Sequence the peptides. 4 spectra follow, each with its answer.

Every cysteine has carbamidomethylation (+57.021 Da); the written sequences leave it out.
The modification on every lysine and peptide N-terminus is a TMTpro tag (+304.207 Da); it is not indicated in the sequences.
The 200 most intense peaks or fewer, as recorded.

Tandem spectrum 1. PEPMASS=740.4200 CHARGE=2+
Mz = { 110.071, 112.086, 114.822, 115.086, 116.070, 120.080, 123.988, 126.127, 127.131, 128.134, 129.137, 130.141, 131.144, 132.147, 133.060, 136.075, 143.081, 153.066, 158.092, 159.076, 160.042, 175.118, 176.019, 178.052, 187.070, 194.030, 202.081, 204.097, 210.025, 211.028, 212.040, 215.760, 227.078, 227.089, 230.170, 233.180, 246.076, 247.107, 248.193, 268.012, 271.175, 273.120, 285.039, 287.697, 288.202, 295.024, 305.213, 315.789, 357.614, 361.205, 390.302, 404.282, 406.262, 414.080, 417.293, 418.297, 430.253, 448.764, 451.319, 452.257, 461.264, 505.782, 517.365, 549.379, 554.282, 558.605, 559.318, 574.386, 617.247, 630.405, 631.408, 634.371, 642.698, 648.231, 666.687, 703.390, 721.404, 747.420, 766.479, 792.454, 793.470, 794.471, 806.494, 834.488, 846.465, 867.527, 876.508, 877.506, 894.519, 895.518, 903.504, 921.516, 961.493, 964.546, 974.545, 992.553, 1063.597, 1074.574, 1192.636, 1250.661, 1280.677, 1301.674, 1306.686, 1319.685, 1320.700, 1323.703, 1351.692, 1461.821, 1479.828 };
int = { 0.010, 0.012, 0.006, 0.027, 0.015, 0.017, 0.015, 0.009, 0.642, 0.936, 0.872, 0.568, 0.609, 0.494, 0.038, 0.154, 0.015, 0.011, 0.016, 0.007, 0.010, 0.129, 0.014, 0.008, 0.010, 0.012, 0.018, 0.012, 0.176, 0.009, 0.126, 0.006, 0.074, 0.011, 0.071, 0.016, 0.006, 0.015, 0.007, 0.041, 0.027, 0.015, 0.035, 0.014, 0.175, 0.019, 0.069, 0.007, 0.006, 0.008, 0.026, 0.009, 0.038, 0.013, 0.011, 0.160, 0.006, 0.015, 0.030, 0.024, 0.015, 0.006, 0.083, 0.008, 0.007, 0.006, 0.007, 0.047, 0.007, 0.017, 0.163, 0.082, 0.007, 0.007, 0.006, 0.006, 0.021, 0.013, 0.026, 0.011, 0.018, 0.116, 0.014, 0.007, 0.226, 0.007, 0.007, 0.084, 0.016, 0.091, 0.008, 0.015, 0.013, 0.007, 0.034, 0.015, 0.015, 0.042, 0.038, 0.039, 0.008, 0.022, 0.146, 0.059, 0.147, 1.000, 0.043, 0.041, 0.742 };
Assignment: TLDSLSAAELR
Confidence: 99%
Mass error: -0.7 ppm; Measured neutral mass: 1478.825 Da
Fragment annotation:
175.118: y(1)
288.202: y(2)
559.318: y(5)
846.465: y(8)
961.493: y(9)
1074.574: y(10)
406.262: b(1)
634.371: b(3)
721.404: b(4)
834.488: b(5)
921.516: b(6)
992.553: b(7)
1063.597: b(8)
1192.636: b(9)
158.092: y(1)-NH3
271.175: y(2)-NH3
703.390: b(4)-H2O
903.504: b(6)-H2O
974.545: b(7)-H2O
806.494: a(5)
1479.828: parent
112.086: imm(R-NH3)
305.213: intact tag
126.127: reporter ion
127.131: reporter ion
128.134: reporter ion
129.137: reporter ion
130.141: reporter ion
131.144: reporter ion
132.147: reporter ion

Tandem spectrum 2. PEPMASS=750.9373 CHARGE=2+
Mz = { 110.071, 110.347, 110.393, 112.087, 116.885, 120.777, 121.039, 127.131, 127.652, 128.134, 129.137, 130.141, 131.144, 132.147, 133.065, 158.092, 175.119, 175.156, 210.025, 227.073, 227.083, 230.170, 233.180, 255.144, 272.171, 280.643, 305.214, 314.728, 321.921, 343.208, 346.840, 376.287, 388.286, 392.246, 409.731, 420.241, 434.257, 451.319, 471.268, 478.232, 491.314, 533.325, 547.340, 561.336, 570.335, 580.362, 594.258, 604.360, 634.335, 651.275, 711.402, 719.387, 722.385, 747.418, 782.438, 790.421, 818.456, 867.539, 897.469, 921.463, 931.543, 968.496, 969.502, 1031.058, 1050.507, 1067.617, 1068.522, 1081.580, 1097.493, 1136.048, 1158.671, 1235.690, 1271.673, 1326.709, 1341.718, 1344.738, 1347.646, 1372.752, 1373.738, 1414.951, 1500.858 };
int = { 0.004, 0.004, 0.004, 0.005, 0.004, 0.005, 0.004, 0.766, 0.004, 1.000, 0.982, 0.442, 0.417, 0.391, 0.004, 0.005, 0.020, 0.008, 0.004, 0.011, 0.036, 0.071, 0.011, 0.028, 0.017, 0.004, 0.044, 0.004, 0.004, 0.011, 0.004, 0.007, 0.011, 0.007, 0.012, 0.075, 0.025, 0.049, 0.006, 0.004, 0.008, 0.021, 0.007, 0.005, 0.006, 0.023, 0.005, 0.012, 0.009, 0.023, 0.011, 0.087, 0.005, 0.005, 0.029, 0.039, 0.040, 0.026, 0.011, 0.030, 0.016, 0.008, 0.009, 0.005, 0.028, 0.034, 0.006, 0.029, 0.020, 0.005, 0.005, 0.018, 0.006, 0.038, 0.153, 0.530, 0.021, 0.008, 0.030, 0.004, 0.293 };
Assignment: EAELAIVQAPR
Confidence: 90%
Mass error: -2.1 ppm; Measured neutral mass: 1499.860 Da
Fragment annotation:
175.119: y(1)
272.171: y(2)
343.208: y(3)
471.268: y(4)
570.335: y(5)
867.539: y(8)
1067.617: y(10)
434.257: b(1)
634.335: b(3)
747.418: b(4)
818.456: b(5)
931.543: b(6)
1158.671: b(8)
158.092: y(1)-NH3
255.144: y(2)-NH3
1500.858: parent
112.087: imm(R-NH3)
305.214: intact tag
127.131: reporter ion
128.134: reporter ion
129.137: reporter ion
130.141: reporter ion
131.144: reporter ion
132.147: reporter ion

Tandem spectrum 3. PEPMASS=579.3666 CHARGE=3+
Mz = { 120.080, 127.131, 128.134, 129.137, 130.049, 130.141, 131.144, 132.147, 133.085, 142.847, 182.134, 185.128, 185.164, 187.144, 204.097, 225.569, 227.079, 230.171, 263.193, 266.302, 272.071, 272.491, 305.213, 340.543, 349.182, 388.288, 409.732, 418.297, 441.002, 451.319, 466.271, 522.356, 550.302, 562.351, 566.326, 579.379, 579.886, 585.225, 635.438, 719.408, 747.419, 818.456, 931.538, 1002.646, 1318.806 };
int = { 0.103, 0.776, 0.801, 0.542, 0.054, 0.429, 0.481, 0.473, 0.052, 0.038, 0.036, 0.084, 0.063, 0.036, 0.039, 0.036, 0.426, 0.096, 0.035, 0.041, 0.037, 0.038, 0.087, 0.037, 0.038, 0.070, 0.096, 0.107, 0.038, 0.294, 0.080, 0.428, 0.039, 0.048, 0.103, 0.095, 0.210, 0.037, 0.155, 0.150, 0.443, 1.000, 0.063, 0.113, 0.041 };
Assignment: LVDDALAVLAK
Confidence: 98%
Mass error: +2.2 ppm; Measured neutral mass: 1735.078 Da
Fragment annotation:
451.319: y(1)
522.356: y(2)
635.438: y(3)
418.297: b(1)
747.419: b(4)
818.456: b(5)
931.538: b(6)
185.128: internal AL
305.213: intact tag
127.131: reporter ion
128.134: reporter ion
129.137: reporter ion
130.141: reporter ion
131.144: reporter ion
132.147: reporter ion

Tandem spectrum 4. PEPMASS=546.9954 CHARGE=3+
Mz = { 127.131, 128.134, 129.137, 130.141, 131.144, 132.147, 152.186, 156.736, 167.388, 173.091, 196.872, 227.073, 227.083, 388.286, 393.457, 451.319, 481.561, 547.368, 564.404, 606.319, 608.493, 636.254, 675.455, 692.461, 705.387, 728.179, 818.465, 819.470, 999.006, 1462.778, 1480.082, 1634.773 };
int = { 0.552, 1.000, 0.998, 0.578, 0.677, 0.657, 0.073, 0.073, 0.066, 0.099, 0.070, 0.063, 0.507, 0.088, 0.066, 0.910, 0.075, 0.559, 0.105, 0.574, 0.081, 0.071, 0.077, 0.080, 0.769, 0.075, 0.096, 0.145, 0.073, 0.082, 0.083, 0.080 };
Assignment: WDVIEAGLK
Confidence: 95%
Mass error: +0.4 ppm; Measured neutral mass: 1637.964 Da
Fragment annotation:
451.319: y(1)
564.404: y(2)
692.461: y(4)
606.319: b(2)
705.387: b(3)
818.465: b(4)
127.131: reporter ion
128.134: reporter ion
129.137: reporter ion
130.141: reporter ion
131.144: reporter ion
132.147: reporter ion

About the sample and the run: The peptides result from digestion with trypsin. For these measurements the instrument was Orbitrap Exploris 480. The software merged each recognised isotope cluster into one peak at charge 1.